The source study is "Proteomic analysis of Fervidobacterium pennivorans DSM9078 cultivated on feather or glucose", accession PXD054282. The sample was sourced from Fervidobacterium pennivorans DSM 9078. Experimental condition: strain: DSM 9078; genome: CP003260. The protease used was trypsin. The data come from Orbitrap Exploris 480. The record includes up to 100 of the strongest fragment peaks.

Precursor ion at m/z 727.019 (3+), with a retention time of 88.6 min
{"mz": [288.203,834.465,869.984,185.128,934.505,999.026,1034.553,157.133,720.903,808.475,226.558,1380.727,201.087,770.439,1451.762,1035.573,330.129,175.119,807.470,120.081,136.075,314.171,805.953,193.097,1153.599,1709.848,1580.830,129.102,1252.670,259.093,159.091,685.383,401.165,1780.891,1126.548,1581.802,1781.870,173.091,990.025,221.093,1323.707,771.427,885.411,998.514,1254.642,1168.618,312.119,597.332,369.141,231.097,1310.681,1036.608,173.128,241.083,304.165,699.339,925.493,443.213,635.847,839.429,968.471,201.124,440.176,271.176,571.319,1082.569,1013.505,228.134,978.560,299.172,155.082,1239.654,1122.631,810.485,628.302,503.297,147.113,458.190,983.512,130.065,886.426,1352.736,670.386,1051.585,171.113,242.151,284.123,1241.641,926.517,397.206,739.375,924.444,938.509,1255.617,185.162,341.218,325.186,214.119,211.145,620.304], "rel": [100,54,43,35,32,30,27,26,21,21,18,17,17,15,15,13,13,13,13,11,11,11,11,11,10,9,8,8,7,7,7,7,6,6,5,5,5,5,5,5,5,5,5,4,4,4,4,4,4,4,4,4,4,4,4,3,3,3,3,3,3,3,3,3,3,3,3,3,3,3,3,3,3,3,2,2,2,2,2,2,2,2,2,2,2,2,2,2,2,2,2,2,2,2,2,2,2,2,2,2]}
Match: GYVGDDYVAAGIIWATDHGAK
Match confidence: 90%
Next best: n/a
Formula: C99H143N25O31
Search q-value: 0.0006
Residues the ladder does not order: G1-Y2, V3-V8, G11-I12, T16-A20
Fragment assignments: 129.102: y1-H2O, 136.075: Imm-Y, 147.113: y1, 159.091: Imm-W, 193.097: a2, 201.124: y2-NH3, 221.093: b2, 443.213: y8^2+, 628.302: y6, 699.339: y7, 885.411: y8, 998.514: y9, 1168.618: y11, 1239.654: y12, 1310.681: y13